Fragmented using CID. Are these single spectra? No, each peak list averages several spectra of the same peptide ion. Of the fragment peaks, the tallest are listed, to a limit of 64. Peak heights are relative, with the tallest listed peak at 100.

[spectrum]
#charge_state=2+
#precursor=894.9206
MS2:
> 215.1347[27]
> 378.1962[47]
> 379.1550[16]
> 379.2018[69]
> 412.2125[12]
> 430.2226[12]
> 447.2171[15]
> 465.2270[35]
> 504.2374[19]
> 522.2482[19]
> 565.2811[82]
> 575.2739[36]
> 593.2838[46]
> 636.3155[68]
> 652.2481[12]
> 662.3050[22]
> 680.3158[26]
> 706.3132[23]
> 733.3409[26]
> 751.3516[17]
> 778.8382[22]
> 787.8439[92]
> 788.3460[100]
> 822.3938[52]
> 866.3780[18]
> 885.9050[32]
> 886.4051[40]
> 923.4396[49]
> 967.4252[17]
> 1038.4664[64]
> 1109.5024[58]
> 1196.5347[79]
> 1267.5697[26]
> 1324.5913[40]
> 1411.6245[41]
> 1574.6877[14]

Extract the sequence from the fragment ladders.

Taking the precursor at m/z 894.9206 with its charge of 2+, we get a neutral mass of 1787.827 Da.

y ladder, starting at 19.018 for water plus a proton, read from the C-terminus:
y(n) 379.2018: +360.1840 = an unresolved gap
y(n) 565.2811: +186.0793 = W
y(n) 636.3155: +71.0344 = A
y(n) 822.3938: +186.0783 = W
y(n) 923.4396: +101.0458 = T
y(n) 1038.4664: +115.0268 = D
y(n) 1109.5024: +71.0360 = A
y(n) 1196.5347: +87.0323 = S
y(n) 1267.5697: +71.0350 = A
y(n) 1324.5913: +57.0216 = G
y(n) 1411.6245: +87.0332 = S
y(n) 1574.6877: +163.0632 = Y
Spacing between the final y ion and MH+: 214.15 = perhaps L/I + T (order unknown)

Series: b; read from: N-terminus; start: a proton (1.007):
b2 215.1347: +214.1274 = perhaps L/I + T (order unknown)
b3 378.1962: +163.0615 = Y
b4 465.2270: +87.0308 = S
b5 522.2482: +57.0212 = G
b6 593.2838: +71.0356 = A
b7 680.3158: +87.0320 = S
b8 751.3516: +71.0358 = A
b9 866.3780: +115.0264 = D
b10 967.4252: +101.0472 = T

From these steps alone: [214.1274 Da]YSGASADTWAW[360.1840 Da].

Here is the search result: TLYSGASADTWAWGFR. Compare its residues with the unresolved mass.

- TL: calculated 214.132, observed 214.1274
- GFR: calculated 360.191, observed 360.1840
Its calculated mass is 1787.827 Da, and the precursor gives 1787.827.

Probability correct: 0.99
Fragment annotation: y14++ M+1 788.3460, y14++ 787.8439, y4+ 565.2811, y10+ 1196.5347, y3+ 379.2018, y5+ 636.3155, y8+ 1038.4664, y9+ 1109.5024, y6+ 822.3938, y7+ 923.4396, b3+ 378.1962, b6+ 593.2838, y13+ 1411.6245, y12+ 1324.5913, precursor-H2O++ M+1 886.4051, b6-H2O+ 575.2739, b4+ 465.2270, precursor-H2O++ 885.9050, b2+ 215.1347, b7+ 680.3158, b8-H2O+ 733.3409, y11+ 1267.5697, y13++ 706.3132, y14-H2O++ 778.8382, b7-H2O+ 662.3050, b5+ 522.2482, b5-H2O+ 504.2374, b9+ 866.3780, b8+ 751.3516, b10+ 967.4252, int(YSGA) 379.1550, b4-H2O+ 447.2171, y14+ 1574.6877